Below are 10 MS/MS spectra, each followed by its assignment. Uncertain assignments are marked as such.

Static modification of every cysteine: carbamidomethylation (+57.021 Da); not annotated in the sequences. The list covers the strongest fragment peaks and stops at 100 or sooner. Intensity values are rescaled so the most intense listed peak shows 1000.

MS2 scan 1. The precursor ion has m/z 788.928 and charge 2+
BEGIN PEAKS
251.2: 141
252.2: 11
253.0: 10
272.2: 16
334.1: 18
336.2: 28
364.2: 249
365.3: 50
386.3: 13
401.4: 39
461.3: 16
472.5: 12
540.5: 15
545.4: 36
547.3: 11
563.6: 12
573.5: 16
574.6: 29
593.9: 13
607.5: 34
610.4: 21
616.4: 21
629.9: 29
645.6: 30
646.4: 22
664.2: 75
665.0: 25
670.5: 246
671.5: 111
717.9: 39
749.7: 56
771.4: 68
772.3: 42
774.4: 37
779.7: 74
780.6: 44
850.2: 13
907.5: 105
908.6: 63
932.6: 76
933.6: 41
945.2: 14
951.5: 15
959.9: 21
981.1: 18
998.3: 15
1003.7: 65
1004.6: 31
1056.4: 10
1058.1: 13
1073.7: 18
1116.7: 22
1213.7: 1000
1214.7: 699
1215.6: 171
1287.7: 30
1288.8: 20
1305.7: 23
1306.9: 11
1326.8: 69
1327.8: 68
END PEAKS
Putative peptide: [Delta:H(2)C(2)]-SHIPLAFDPTSIPR, 0.85; something else, 0.15
Source protein: Nuclear receptor corepressor 2 (NCOR2, Q9Y618)
Peak assignments: 670.5 is y6, 932.6 is y8, 1003.7 is y9, 1116.7 is y10, 1213.7 is y11, 607.5 is y11++, 1326.8 is y12, 664.2 is y12++, 251.2 is b2, 364.2 is b3, 461.3 is b4, 645.6 is b6, 907.5 is b8, 1004.6 is b9, 1305.7 is b12, 774.4 is b7-H2O, 1287.7 is b12-H2O, 336.2 is a3, 365.3 is b3 M+1, 671.5 is y6 M+1, 908.6 is b8 M+1, 933.6 is y8 M+1, 1214.7 is y11 M+1, 1288.8 is b12-H2O M+1, 1327.8 is y12 M+1

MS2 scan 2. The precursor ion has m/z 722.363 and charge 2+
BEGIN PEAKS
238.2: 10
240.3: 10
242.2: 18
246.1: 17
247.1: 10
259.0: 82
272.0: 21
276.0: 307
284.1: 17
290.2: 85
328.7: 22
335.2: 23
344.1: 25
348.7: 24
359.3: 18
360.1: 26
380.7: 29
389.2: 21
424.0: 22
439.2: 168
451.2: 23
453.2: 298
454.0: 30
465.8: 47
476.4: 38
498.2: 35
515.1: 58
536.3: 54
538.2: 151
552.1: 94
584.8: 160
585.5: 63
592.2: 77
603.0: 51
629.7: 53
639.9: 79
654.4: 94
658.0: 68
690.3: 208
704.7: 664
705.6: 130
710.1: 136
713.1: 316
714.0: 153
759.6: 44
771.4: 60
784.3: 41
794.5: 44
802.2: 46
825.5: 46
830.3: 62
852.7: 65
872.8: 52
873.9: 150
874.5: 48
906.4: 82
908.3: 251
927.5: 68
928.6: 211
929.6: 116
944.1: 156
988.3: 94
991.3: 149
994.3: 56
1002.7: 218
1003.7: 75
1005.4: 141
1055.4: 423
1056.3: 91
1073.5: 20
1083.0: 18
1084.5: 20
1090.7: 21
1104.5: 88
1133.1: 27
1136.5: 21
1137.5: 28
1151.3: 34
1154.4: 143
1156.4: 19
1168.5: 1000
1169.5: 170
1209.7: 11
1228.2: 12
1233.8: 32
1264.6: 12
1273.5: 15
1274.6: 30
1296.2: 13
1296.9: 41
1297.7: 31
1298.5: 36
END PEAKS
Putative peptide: FQIM[Oxidation]NEIVYE[Methyl]K, 0.90
Source protein: U5 small nuclear ribonucleoprotein 200 kDa helicase (SNRNP200, O75643)
Peak assignments: 290.2 is y2, 453.2 is y3, 552.1 is y4, 908.3 is y7, 1055.4 is y8, 1168.5 is y9, 584.8 is y9++, 276.0 is b2, 991.3 is b8, 1154.4 is b9, 272.0 is y2-H2O, 259.0 is b2-NH3, 1136.5 is b9-H2O, 713.1 is precursor-H2O++, 1056.3 is y8 M+1, 1169.5 is y9 M+1

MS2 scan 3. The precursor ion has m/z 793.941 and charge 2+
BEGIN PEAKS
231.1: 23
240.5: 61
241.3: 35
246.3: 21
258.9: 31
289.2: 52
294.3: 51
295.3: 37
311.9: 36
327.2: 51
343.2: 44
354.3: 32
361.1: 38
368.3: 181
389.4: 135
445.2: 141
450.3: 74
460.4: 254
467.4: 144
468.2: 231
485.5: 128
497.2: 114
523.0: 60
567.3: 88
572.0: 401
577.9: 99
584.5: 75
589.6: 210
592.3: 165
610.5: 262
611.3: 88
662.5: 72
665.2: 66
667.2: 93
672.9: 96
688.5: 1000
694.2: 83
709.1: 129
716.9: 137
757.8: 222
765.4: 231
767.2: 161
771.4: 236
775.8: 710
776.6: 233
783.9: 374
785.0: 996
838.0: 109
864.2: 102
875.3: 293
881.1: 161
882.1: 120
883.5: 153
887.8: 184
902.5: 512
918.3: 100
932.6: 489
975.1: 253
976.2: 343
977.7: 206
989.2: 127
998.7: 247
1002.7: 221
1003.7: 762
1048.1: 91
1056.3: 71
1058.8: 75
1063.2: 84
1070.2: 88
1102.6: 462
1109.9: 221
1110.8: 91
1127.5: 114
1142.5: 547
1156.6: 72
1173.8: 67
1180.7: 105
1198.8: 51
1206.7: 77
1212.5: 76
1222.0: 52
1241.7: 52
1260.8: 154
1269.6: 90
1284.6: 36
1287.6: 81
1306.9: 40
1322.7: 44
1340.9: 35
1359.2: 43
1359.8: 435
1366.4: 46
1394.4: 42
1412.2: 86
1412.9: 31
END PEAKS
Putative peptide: QVVSAVTTLVEAAE[Methyl]R, 0.90
Source protein: Epiplakin (EPPK1, P58107)
Peak assignments: 389.4 is y3, 460.4 is y4, 589.6 is y5, 688.5 is y6, 902.5 is y8, 1003.7 is y9, 1102.6 is y10, 1173.8 is y11, 1260.8 is y12, 1359.8 is y13, 327.2 is b3, 485.5 is b5, 584.5 is b6, 998.7 is b10, 1198.8 is b12, 1269.6 is b13, 1412.9 is b14, 467.4 is b5-H2O, 468.2 is b5-NH3, 567.3 is b6-NH3, 1180.7 is b12-H2O, 785.0 is precursor-H2O++

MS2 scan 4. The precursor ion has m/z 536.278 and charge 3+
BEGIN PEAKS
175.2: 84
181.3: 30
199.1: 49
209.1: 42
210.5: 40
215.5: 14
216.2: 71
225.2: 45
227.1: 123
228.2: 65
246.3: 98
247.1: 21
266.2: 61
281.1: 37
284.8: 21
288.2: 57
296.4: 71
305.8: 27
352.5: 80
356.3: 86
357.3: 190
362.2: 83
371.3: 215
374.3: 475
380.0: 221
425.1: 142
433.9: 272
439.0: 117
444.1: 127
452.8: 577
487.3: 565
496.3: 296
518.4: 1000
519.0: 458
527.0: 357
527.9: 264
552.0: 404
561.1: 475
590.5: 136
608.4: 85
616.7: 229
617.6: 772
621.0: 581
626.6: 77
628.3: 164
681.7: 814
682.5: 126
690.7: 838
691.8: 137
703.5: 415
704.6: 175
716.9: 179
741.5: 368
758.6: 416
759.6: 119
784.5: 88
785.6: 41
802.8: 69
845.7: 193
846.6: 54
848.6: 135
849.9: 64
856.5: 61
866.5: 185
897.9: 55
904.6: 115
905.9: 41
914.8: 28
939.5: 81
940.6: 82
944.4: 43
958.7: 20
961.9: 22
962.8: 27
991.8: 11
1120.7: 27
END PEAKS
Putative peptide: ARQEE[Methyl]LYSELQAR, 0.40; ARQE[Methyl]ELYSELQAR, 0.40; AR[Methyl]QEELYSELQAR, 0.10; something else, 0.10
Source protein: Plectin (PLEC, Q15149)
Peak assignments for the leading candidate: 175.2 is y1, 246.3 is y2, 374.3 is y3, 487.3 is y4, 703.5 is y6, 352.5 is y6++, 866.5 is y7, 433.9 is y7++, 626.6 is y10++, 690.7 is y11++, 356.3 is b3, 628.3 is b5, 741.5 is b6, 371.3 is b6++, 904.6 is b7, 452.8 is b7++, 496.3 is b8++, 1120.7 is b9, 561.1 is b9++, 617.6 is b10++, 681.7 is b11++, 716.9 is b12++, 357.3 is y3-NH3, 362.2 is b6-H2O++, 552.0 is b9-H2O++, 608.4 is b10-H2O++, 704.6 is y6 M+1

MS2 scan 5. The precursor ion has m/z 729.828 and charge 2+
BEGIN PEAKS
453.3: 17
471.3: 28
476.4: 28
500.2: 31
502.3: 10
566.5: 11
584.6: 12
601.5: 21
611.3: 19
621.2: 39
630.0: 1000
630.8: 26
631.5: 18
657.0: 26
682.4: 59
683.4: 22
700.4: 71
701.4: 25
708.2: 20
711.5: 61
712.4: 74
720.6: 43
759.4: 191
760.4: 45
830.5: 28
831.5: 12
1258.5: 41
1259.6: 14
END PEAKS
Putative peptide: TVPDSEAPPGW[Dioxidation]DR, 0.35; something else, 0.65
Peak assignments: 759.4 is y6, 830.5 is y7, 1258.5 is y11, 630.0 is y11++, 500.2 is b5, 700.4 is b7, 471.3 is y8-H2O++, 611.3 is b6-H2O, 682.4 is b7-H2O, 683.4 is b7-H2O M+1, 701.4 is b7 M+1, 760.4 is y6 M+1, 831.5 is y7 M+1, 1259.6 is y11 M+1

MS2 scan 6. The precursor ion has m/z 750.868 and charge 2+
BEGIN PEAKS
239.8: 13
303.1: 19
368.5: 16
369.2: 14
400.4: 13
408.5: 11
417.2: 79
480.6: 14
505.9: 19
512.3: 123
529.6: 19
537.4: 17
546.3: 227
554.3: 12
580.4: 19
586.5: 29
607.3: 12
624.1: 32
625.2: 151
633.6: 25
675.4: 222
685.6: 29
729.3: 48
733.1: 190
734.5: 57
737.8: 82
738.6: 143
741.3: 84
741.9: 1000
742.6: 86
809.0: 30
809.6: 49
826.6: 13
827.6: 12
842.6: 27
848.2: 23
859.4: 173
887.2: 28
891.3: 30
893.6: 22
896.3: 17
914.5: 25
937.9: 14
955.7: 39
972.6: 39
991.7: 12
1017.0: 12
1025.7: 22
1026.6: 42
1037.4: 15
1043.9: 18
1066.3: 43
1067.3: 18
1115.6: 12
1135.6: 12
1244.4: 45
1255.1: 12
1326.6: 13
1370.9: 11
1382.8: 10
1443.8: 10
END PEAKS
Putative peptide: QQEE[Methyl]LLAEENQR, 0.90
Source protein: Plectin (PLEC, Q15149)
Peak assignments: 417.2 is y3, 546.3 is y4, 675.4 is y5, 859.4 is y7, 972.6 is y8, 729.3 is y6-NH3, 842.6 is y7-NH3, 512.3 is b4-NH3, 625.2 is b5-NH3, 738.6 is b6-NH3, 809.6 is b7-NH3, 741.9 is precursor-H2O++

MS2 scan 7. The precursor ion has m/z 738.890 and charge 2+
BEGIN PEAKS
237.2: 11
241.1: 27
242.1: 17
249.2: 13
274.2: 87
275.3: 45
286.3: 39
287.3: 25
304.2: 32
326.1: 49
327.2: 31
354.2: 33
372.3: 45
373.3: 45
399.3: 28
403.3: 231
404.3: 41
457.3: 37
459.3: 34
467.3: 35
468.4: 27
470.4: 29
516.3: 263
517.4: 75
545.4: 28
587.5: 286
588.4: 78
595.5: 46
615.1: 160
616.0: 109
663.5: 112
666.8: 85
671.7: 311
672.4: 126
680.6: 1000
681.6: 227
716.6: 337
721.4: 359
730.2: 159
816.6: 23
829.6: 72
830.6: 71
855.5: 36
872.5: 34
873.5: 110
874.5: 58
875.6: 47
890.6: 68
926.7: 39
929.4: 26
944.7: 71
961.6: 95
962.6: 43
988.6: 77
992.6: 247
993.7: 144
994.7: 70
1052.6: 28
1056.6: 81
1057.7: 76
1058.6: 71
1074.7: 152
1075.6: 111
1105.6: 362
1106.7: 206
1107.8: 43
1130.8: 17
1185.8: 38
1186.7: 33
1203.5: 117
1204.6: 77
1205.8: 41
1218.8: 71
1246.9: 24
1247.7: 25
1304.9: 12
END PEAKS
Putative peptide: GNSIIM[Dioxidation]LEALERV, 0.90
Peak assignments: 274.2 is y2, 403.3 is y3, 516.3 is y4, 587.5 is y5, 716.6 is y6, 829.6 is y7, 992.6 is y8, 1105.6 is y9, 1218.8 is y10, 372.3 is b4, 890.6 is b8, 961.6 is b9, 1074.7 is b10, 1203.5 is b11, 680.6 is b12++, 241.1 is b3-H2O, 354.2 is b4-H2O, 467.3 is b5-H2O, 872.5 is b8-H2O, 873.5 is b8-NH3, 1056.6 is b10-H2O, 1185.8 is b11-H2O, 457.3 is a5, 730.2 is precursor-H2O++, 404.3 is y3 M+1, 517.4 is y4 M+1, 588.4 is y5 M+1, 874.5 is b8-NH3 M+1, 962.6 is b9 M+1, 993.7 is y8 M+1, 1075.6 is b10 M+1, 1106.7 is y9 M+1, 1204.6 is b11 M+1

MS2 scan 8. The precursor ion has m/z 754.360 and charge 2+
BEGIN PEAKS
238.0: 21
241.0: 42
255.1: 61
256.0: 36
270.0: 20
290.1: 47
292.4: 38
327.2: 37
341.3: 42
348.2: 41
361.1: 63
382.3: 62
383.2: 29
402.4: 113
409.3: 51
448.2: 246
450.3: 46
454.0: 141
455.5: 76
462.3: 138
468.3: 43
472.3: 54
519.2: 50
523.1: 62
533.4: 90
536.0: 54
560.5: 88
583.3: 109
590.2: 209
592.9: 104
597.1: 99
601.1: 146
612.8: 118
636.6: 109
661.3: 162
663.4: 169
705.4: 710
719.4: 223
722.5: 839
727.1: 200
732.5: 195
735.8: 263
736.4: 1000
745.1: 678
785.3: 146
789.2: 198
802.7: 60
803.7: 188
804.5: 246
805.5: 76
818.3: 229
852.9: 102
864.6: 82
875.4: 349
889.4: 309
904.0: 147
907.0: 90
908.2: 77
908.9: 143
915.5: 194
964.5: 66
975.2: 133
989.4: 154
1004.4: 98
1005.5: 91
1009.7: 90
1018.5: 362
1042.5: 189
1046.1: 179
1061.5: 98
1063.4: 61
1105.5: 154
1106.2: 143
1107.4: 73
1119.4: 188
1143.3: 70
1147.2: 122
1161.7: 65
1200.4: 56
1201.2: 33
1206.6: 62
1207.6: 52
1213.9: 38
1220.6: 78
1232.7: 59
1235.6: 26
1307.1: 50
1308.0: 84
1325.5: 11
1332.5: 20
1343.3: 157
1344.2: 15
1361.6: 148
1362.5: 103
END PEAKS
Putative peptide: GETTTE[Methyl]AVDAATAEK, 0.65; GETTTEAVDAATAE[Methyl]K, 0.10; something else, 0.25
Peak assignments for the leading candidate: 448.2 is y4, 519.2 is y5, 590.2 is y6, 705.4 is y7, 804.5 is y8, 875.4 is y9, 1018.5 is y10, 1119.4 is y11, 560.5 is y11++, 1220.6 is y12, 661.3 is y13++, 989.4 is b10, 1361.6 is b14, 270.0 is b3-H2O, 472.3 is b5-H2O, 785.3 is b8-H2O, 1042.5 is b11-H2O, 361.1 is a4, 745.1 is precursor-H2O++, 805.5 is y8 M+1, 1362.5 is b14 M+1

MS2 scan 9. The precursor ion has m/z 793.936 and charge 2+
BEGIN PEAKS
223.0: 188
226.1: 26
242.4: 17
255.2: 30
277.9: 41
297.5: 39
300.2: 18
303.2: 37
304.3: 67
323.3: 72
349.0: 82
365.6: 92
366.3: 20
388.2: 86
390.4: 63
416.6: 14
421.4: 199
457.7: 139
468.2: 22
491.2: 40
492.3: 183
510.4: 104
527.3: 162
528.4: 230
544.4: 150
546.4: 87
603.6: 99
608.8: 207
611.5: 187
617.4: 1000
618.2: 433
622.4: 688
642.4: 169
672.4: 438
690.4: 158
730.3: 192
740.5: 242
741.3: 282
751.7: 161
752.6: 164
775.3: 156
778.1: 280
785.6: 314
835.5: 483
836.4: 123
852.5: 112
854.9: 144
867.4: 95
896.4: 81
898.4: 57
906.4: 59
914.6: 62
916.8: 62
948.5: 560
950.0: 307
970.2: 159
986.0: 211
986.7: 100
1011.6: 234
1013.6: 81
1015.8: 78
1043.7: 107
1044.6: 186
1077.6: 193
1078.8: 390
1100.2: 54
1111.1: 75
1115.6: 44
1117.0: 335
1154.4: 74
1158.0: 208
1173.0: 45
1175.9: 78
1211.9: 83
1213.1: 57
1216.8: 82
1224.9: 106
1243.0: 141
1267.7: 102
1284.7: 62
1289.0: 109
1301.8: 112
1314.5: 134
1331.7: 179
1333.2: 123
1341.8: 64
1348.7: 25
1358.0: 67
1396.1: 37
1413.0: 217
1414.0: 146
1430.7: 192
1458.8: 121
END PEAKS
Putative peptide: [Delta:H(2)C(2)]-VIDRELYQQLQR, 0.80; something else, 0.20
Peak assignments: 303.2 is y2, 544.4 is y4, 672.4 is y5, 835.5 is y6, 948.5 is y7, 1077.6 is y8, 617.4 is y9++, 1348.7 is y10, 510.4 is b4, 752.6 is b6, 1043.7 is b8, 1284.7 is b10, 527.3 is y4-NH3, 1331.7 is y10-NH3, 492.3 is b4-H2O, 622.4 is b5-NH3, 898.4 is b7-NH3, 1267.7 is b10-NH3, 611.5 is a5, 836.4 is y6 M+1

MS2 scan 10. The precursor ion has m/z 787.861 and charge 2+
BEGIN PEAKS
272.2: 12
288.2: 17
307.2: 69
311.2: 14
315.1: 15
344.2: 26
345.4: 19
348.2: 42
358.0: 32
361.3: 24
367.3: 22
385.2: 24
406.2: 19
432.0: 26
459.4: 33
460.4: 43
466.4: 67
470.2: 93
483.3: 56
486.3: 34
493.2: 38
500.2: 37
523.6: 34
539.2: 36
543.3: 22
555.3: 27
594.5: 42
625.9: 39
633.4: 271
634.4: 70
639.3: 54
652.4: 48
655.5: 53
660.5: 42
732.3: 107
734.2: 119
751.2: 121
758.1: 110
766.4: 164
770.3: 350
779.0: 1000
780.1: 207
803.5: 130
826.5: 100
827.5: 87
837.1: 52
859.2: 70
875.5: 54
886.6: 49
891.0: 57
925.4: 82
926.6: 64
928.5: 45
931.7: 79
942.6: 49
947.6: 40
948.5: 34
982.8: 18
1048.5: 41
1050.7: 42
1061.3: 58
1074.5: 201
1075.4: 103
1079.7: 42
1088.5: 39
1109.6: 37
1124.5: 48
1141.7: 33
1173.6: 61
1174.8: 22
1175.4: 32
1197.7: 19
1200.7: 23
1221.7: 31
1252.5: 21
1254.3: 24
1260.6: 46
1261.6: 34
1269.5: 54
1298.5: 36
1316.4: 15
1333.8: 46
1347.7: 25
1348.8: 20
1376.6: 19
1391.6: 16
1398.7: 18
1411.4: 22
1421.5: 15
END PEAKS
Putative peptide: QADSVE[Methyl]QAVYYCK, 0.90
Source protein: Activity-dependent neuroprotector homeobox protein (ADNP, Q9H2P0)
Peak assignments: 307.2 is y2, 470.2 is y3, 633.4 is y4, 732.3 is y5, 803.5 is y6, 1074.5 is y8, 1173.6 is y9, 1260.6 is y10, 942.6 is b9, 385.2 is b4-NH3, 483.3 is b5-H2O, 826.5 is b8-NH3, 925.4 is b9-NH3, 1088.5 is b10-NH3, 779.0 is precursor-H2O++, 634.4 is y4 M+1, 1075.4 is y8 M+1, 1261.6 is y10 M+1

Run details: The sample derives from Homo sapiens. Protein digestion was performed with trypsin. Fragment masses are of low resolution, good to about 0.5 m/z.